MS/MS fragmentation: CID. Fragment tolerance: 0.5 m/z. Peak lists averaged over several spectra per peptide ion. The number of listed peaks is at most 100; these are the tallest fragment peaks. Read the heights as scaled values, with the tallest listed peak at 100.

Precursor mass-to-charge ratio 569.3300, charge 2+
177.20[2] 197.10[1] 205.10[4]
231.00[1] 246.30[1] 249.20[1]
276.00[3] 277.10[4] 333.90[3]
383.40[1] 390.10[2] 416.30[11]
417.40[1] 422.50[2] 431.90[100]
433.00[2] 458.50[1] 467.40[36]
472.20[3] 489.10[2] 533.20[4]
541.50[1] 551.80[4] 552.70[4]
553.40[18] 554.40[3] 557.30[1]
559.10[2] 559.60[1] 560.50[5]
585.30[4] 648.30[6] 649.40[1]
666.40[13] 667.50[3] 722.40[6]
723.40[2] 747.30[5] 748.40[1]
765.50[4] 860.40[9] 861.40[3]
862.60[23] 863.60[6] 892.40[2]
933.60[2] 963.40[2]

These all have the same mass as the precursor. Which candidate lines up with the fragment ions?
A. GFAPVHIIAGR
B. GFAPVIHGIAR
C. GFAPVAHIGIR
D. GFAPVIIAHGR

Final answer: B, GFAPVIHGIAR. Matching b and y ions: 14 for A, 20 for B, 13 for C and 15 for D.

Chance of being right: 0.99
Labelled peaks: y4 at 416.30 | y5 at 553.40 | y5^2 at 277.10 | y6 at 666.40 | y6^2 at 333.90 | y7 at 765.50 | y8 at 862.60 | y8^2 at 431.90 | y9 at 933.60 | y9^2 at 467.40 | b2 at 205.10 | b3 at 276.00 | b5 at 472.20 | b6 at 585.30 | b7 at 722.40 | b9 at 892.40 | y6-18 at 648.30 | parent-18^2 at 560.50 | y4 M+1 at 417.40 | y5 M+1 at 554.40 | y6 M+1 at 667.50 | b7 M+1 at 723.40 | y8 M+1 at 863.60